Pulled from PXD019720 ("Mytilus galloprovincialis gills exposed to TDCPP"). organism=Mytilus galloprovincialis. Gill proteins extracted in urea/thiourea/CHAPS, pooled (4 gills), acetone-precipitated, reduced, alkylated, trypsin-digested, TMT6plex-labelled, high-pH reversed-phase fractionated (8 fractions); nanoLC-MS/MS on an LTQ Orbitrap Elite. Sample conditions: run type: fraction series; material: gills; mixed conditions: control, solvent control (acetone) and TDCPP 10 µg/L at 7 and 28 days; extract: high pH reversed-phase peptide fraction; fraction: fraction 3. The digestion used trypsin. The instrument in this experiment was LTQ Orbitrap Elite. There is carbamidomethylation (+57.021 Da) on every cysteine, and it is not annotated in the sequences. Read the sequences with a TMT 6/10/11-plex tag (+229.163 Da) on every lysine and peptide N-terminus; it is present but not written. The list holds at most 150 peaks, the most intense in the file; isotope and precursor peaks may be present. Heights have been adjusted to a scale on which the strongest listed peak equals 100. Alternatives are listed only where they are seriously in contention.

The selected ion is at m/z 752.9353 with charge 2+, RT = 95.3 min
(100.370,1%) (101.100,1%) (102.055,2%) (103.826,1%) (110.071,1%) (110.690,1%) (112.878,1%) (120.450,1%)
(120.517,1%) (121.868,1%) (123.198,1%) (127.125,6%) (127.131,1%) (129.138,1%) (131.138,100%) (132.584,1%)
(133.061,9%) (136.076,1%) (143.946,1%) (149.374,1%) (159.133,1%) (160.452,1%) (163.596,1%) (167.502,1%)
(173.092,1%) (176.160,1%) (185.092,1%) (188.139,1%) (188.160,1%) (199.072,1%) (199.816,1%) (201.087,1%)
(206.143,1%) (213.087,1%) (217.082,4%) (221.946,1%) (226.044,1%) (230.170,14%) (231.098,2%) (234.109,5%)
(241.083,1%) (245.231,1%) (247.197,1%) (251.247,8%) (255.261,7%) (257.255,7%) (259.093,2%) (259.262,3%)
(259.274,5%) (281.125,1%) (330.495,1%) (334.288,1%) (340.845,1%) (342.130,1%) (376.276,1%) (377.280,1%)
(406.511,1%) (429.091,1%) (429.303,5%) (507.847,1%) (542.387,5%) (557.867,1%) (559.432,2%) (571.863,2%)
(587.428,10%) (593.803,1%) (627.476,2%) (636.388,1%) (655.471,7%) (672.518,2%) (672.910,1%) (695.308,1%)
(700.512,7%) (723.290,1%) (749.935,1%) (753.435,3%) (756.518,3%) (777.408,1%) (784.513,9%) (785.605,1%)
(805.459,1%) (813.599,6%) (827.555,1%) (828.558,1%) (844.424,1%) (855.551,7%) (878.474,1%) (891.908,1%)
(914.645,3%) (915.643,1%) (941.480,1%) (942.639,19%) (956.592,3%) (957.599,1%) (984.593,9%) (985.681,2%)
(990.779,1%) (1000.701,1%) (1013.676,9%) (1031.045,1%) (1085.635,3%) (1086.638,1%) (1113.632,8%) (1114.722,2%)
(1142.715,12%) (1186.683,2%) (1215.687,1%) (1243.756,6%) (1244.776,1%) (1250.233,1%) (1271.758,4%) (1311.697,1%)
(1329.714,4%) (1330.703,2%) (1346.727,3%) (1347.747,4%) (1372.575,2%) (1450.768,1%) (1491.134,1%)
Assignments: 131.138 reporter, 942.639 b4, 230.170 tag ion, 1142.715 b6, 587.428 b1, 133.061 y1, 1013.676 b5, 700.512 b2, 813.599 b3, 127.125 reporter, 234.109 y2, 1271.758 b7, 217.082 y2-NH3, 914.645 a4, 1114.722 a6, 985.681 a5, 571.863 b6 2+, 102.055 immonium E, 559.432 a1, 672.518 a2, 785.605 a3, 636.388 b7 2+, 129.138 reporter, 127.131 reporter, 915.643 a4 13C
Peptide matches:
* KLLEAEETN (99%)
Modified residues: only the fixed ones
Formula: C60[13C]8H115N13[15N]2O22
Theoretical neutral mass: 1503.8550 Da
Share of listed intensity explained: 56%
Bonds covered: 8 of 8
Measured neutral mass: 1503.856 Da
Order taken from the database: none